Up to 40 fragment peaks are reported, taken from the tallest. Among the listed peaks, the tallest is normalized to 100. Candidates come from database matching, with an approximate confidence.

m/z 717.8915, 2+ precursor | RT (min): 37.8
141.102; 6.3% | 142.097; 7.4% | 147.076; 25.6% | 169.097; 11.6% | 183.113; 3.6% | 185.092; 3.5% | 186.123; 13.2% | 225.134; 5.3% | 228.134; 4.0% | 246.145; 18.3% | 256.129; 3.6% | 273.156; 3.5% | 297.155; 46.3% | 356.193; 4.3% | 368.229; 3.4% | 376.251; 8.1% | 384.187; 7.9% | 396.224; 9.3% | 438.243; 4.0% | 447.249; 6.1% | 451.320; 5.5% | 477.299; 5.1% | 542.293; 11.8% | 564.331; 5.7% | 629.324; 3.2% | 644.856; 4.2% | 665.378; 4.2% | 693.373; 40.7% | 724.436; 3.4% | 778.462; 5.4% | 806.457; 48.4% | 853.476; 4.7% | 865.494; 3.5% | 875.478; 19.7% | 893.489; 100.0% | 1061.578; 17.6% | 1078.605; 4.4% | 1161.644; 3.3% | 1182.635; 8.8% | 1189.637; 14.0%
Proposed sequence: (+304.21)-ATSEISPAQVQ [very high]
Modifications: a TMTpro tag on the N-terminus
Chemical formula: C55[13C]7H104N14[15N]2O22
Monoisotopic mass: 1433.7687 Da
Mass error: -0.2 ppm
Intensity explained: 85%
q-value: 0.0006
Species: Mus musculus
Observed mass: 1433.768 Da
Termini: one end was not made by the enzyme
Annotation: 141.102 [internal PA-CO], 147.076 [y1+], 169.097 [internal PA], 185.092 [internal SP], 228.134 [y2-H2O+], 246.145 [y2+], 256.129 [internal SPA], 297.155 [internal PAQ], 356.193 [y3-H2O+], 376.251 [b1+], 384.187 [internal SPAQ], 396.224 [internal PAQV], 477.299 [b2+], 542.293 [y5+], 564.331 [b3+], 629.324 [y6+], 665.378 [a4+], 693.373 [b4+], 778.462 [a5+], 806.457 [b5+], 865.494 [a6+], 875.478 [b6-H2O+], 893.489 [b6+], 1061.578 [b8+], 1161.644 [a9+], 1189.637 [b9+]

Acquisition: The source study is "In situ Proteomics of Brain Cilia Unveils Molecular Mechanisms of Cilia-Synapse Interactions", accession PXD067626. Organism(s): Mus musculus. Recorded for this sample: extract: streptavidin-enriched biotinylated proteins; fraction: fraction 2. Protease for the digest: trypsin. Fragmentation = HCD.